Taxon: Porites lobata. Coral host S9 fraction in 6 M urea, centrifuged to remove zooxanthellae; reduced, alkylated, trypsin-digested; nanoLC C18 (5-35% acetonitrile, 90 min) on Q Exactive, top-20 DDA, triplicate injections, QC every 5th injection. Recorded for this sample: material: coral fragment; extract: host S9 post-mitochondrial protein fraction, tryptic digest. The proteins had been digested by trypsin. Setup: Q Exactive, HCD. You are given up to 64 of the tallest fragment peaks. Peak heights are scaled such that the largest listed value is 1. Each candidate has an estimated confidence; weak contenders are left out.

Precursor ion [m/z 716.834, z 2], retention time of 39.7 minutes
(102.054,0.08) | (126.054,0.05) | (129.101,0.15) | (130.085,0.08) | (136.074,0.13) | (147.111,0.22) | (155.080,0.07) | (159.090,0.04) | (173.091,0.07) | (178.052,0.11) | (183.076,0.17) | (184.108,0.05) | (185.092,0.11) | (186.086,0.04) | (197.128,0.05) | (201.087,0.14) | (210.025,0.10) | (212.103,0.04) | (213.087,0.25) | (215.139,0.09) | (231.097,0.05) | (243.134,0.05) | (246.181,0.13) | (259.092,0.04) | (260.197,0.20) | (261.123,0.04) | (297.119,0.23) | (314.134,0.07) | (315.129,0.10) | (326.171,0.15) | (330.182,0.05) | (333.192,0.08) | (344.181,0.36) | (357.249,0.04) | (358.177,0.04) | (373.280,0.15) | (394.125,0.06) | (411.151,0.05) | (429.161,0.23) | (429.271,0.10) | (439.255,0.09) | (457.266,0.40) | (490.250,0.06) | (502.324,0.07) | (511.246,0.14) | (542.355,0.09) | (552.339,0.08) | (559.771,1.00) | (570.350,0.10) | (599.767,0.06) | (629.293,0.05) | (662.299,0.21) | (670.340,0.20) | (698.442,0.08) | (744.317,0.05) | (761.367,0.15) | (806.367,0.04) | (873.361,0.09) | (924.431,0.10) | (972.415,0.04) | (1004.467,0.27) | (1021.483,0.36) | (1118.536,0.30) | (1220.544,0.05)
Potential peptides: {"EANPPYVGDDEVK": "almost certain"}
Monoisotopic mass: 1431.6518 Da
Bonds covered: 9 of 12
From protein: THIF-type NAD/FAD binding fold domain-containing protein (PLOB_00035048, A0ABN8P2C7)
Protein's organism: Porites lobata
Neutral mass: 1431.653 Da
Annotation:
a1	102.054
y1-18	129.101
y1-17	130.085
Y immonium	136.074
y1	147.111
a2	173.091
b2-18	183.076
NP-28 internal	184.108
AN internal	186.086
b2	201.087
NP internal	212.103
y2	246.181
PY internal	261.123
b3-18	297.119
b3	315.129
PPY internal	358.177
y4	490.250
y9^2	511.246
y10^2	559.771
PPYVGD internal	629.293
y6	662.299
y7	761.367
y8	924.431
y9	1021.483
y10	1118.536